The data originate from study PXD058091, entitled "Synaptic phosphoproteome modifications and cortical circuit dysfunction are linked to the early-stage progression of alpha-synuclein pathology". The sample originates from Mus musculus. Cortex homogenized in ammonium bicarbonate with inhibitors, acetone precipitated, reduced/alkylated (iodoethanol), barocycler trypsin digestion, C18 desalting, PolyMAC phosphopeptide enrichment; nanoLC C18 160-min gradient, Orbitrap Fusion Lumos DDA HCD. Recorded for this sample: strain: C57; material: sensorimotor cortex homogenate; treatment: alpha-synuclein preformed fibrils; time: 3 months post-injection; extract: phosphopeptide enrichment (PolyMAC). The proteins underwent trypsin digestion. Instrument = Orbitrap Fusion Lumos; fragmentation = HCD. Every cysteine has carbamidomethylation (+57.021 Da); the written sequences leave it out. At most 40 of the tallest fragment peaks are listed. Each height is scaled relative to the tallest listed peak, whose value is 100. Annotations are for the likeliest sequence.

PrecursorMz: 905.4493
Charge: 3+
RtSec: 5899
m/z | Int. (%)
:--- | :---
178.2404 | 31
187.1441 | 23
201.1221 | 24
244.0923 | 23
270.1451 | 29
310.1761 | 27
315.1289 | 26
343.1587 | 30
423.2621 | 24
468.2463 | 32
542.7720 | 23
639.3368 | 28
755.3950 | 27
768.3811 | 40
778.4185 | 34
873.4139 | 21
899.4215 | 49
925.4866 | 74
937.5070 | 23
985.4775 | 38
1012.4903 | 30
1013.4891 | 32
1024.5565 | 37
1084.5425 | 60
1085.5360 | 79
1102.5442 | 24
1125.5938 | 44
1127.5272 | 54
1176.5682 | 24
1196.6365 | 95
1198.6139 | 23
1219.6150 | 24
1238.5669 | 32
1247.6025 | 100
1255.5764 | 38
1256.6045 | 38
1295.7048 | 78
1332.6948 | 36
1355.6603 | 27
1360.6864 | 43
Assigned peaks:
1247.60,b11
1084.54,b10
1127.53,y9
899.42,y7
1360.69,b12
768.38,y6
985.48,b9
1255.58,y10
1332.69,a12
1013.49,y8+i
1238.57,y10-NH3
343.16,internal VQD
1012.49,y8
270.15,b3
639.34,y5
310.18,y2
423.26,y3
1219.62,a11
542.77,b10^2
Putative IDs:
#1 APTLEAMRDVYIVQDLMETDLYK (99%)
Elemental formula: C120H192N28O39S2
Calculated mass: 2713.3343 Da
Share of listed intensity explained: 48%
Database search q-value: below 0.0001
From protein: Mitogen-activated protein kinase 3 (Mapk3, Q63844)
Residues: 110-132
Species: Mus musculus
Probable co-eluting peptide: ADQELMTYSHDNIICGITSVSFSK (3+), giving b3 315.13, y4 468.25, y7 755.40, y10 1085.54, y11 1198.61